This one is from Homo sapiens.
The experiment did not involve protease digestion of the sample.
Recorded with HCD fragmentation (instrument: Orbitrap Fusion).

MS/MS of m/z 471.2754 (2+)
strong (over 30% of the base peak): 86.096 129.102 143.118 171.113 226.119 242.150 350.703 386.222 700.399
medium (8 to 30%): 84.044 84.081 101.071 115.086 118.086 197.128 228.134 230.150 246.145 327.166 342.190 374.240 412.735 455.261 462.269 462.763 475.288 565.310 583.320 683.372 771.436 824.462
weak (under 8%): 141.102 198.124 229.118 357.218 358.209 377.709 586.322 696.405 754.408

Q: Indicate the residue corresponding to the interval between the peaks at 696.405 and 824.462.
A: The difference is 128.057, which corresponds to glutamine (Q), residue mass 128.059.

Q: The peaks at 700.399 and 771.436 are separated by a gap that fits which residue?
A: A residue mass of 71.037, that of alanine (A), matches the observed gap of 71.037.

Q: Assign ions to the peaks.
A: 118.086 (y(1) +V) | 246.145 (y(2) +Q) | 374.240 (y(3) +K) | 475.288 (y(4) +T) | 700.399 (y(6) +PQ) | 350.703 (y(6)^2) | 771.436 (y(7) +A) | 386.222 (y(7)^2) | 171.113 (b(2) +GL) | 242.150 (b(3) +A) | 696.405 (b(7)) | 824.462 (b(8) +Q) | 412.735 (b(8)^2) | 228.134 (y(2)-H2O) | 229.118 (y(2)-NH3) | 586.322 (y(5)-NH3) | 683.372 (y(6)-NH3) | 342.190 (y(6)-NH3^2) | 754.408 (y(7)-NH3) | 377.709 (y(7)-NH3^2) | 143.118 (a(2)) | 462.269 (precursor-H2O^2) | 462.763 (precursor-NH3^2) | 198.124 (internal PQ-CO) | 226.119 (internal PQ) | 230.150 (internal TK) | 327.166 (internal PQT) | 358.209 (internal QTK) | 455.261 (internal PQTK) | 583.320 (internal PQTKQ) | 84.044 (imm(Q-NH3)) | 84.081 (imm(K-NH3)) | 86.096 (imm(L/I)) | 101.071 (imm(Q))

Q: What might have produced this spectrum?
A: GLAPQTKQV (confidence 0.99)

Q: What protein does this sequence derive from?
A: Ciliogenesis and planar polarity effector 1 (CPLANE1, Q9H799), residues 3098 to 3106.

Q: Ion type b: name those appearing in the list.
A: b2, b3, b7 and b8.

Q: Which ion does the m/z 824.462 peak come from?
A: For m/z 824.462, the assignment is b(8): the first 8 residues (GLAPQTKQ), charge 1+.